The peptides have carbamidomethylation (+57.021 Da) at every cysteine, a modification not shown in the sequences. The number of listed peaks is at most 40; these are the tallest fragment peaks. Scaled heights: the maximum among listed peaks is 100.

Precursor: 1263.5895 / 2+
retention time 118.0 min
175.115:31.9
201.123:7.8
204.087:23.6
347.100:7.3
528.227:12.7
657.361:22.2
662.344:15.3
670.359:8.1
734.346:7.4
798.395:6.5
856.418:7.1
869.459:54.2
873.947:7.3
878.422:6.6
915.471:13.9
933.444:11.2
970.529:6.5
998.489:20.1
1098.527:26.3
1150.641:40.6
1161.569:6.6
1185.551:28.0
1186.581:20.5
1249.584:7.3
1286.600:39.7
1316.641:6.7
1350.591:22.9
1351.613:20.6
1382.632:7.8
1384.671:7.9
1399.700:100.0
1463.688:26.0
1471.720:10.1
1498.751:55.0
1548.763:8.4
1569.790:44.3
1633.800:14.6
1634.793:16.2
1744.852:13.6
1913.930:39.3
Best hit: GQFTGECIAVLTSGGDAQGM[Oxidation]NAAVR
Confidence in the match: 0.60
Runners-up: something unlisted 0.40
Matched peaks: y7-CH4SO (670.359), y9-CH4SO (869.459), y18++ (873.947), y9 (933.444), y12-CH4SO (1098.527), y13-CH4SO (1185.551), y14-CH4SO (1286.600), y14 (1350.591), y15 (1463.688), y16-CH4SO (1498.751), y17-CH4SO (1569.790), y17 (1633.800), y17 isotope (1634.793)

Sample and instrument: The sample derives from Schistosoma mansoni. The sample: material: male head; time: adult, 45 days after mouse infection; sex: male. The protease here was trypsin.